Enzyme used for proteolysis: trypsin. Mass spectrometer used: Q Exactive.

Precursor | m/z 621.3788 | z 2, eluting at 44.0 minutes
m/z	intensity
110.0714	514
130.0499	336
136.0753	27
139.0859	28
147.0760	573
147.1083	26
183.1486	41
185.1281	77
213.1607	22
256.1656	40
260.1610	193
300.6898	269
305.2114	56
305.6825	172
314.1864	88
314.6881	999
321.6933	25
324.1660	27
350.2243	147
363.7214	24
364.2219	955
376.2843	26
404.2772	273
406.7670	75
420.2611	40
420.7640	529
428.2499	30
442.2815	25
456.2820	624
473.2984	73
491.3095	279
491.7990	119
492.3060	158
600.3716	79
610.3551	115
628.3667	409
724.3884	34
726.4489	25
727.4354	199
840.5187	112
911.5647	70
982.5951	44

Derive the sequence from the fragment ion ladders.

The precursor ion (m/z 621.3788, charge 2+) has a neutral mass of 1240.743 Da.

Here is the b series, read from the N-terminus and starting from a proton (1.007):
b1 404.2772: +403.2699 = V with the terminal +304.21
b2 491.3095: +87.0323 = S
b3 628.3667: +137.0572 = H
b4 727.4354: +99.0687 = V
b5 840.5187: +113.0833 = L/I
b6 911.5647: +71.0460 = A
b7 982.5951: +71.0304 = A
Going from the last b ion to the whole peptide (MH+ minus water): 241.14 = perhaps L/I + Q (order unknown)

These singly charged ions give only part of the sequence: [iTRAQ8plex]-VSHVLAA(241.14 Da). L is written for L/I.

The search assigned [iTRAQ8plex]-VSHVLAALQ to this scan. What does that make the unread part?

- LQ: calculated 241.143, observed 241.14
Total: 1240.745 Da calculated, 1240.743 Da from the precursor.

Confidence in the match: confident
Annotated peaks:
ion	m/z
b4++	364.22
b6++	456.28
y1	147.08
b5++	420.76
imm(H)	110.07
b3	628.37
y1-NH3	130.05
b2	491.31
b1	404.28
b4	727.44
y2	260.16
b7++	491.80
b3-H2O	610.36
b5	840.52
a3	600.37
internal-LA	185.13
b2-H2O	473.30
b6	911.56
whole tag	305.21
b7	982.60
internal-LAA	256.17
internal-SHV	324.17
a1	376.28
internal-VL	213.16